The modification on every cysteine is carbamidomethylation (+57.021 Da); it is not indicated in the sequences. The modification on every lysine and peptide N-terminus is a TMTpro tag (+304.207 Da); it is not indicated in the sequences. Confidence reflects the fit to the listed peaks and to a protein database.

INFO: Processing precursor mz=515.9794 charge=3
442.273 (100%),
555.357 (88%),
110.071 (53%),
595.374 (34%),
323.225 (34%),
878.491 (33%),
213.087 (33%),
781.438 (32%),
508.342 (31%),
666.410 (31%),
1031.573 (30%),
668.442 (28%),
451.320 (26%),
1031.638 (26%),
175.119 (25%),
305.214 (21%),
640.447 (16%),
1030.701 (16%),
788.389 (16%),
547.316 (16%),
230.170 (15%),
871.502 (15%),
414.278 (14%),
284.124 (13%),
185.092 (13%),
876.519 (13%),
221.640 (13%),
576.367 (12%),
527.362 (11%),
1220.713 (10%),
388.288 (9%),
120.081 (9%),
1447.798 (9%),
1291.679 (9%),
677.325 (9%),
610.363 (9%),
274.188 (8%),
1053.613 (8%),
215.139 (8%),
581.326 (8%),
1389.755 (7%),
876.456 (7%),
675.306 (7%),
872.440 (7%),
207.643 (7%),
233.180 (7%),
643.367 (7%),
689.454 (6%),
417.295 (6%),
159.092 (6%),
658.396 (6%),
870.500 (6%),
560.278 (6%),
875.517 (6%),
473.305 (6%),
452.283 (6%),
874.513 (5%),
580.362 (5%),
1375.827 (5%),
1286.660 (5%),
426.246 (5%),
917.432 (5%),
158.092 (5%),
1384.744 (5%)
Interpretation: HLIPDASGK (99%)
Chemical formula: C57[13C]14H118N14[15N]4O19
Calculated mass: 1544.9172 Da
Explained intensity: 56%
Cleavages seen: 8 of 8
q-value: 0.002
Protein: FERM and PDZ domain-containing protein 4 (Frmpd4, A0A8I6ALA6)
Residues: 1244-1252
Taxon: Rattus norvegicus
Order not shown by the fragments: none
Annotation: imm(H) (110.071) | PD-CO internal (185.092) | PD internal (213.087) | b1++ (221.640) | PDA internal (284.124) | intact tag (305.214) | a1+ (414.278) | b1+ (442.273) | y1+ (451.320) | y2+ (508.342) | a2+ (527.362) | b2+ (555.357) | y3+ (595.374) | a3+ (640.447) | y4+ (666.410) | b3+ (668.442) | y5+ (781.438) | y6+ (878.491)

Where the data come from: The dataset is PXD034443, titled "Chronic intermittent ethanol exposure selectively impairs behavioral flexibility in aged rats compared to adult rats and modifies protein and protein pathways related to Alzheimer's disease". In terms of species, the sample is from Rattus norvegicus. Recorded for this sample: material: hippocampus; time: young adult (8 weeks old at start); tmt mix: ethanol gavage and water gavage rats; fraction: 8. Protein digestion was performed with trypsin. Instrument = Q Exactive HF.